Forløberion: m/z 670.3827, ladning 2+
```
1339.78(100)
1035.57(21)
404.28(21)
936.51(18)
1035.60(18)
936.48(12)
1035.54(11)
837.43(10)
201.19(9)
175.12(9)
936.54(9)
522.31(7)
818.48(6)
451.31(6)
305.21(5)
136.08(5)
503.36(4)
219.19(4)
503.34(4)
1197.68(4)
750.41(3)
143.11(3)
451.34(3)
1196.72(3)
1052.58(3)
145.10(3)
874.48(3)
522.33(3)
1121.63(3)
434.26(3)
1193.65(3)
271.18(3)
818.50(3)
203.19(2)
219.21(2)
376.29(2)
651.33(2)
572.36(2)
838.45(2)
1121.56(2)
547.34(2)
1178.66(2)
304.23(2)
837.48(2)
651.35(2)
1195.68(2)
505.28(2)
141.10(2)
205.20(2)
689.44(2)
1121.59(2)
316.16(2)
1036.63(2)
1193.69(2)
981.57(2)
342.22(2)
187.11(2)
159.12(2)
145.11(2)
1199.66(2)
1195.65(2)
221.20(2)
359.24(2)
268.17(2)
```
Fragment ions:
175.12 → y1
359.24 → y3
522.31 → y4
651.35 → y5
750.41 → y6
936.51 → y8
404.28 → b1
503.36 → b2
689.44 → b4
818.50 → b5
981.57 → b6
1052.58 → b7
271.18 → y2-NH3
342.22 → y3-NH3
505.28 → y4-NH3
376.29 → a1
305.21 → whole tag
Likeliest peptide: (+304.21)-VVSVEYALR (almost certain, 99%)
Elemental formula: C54[13C]7H102N15[15N]O17
Monoisotopic mass: 1338.7814 Da
Matched intensity: 24%
Backbone bonds with an ion: 8 of 8
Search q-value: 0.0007
Neutral mass: 1338.751 Da

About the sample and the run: Origin (species): Arachis hypogaea. Recorded for this sample: run type: fraction series; material: shell; extract: high-pH reversed-phase peptide fraction; itraq channels: mixed treatment conditions. enzyme=trypsin. Mass spectrometer: TripleTOF 5600.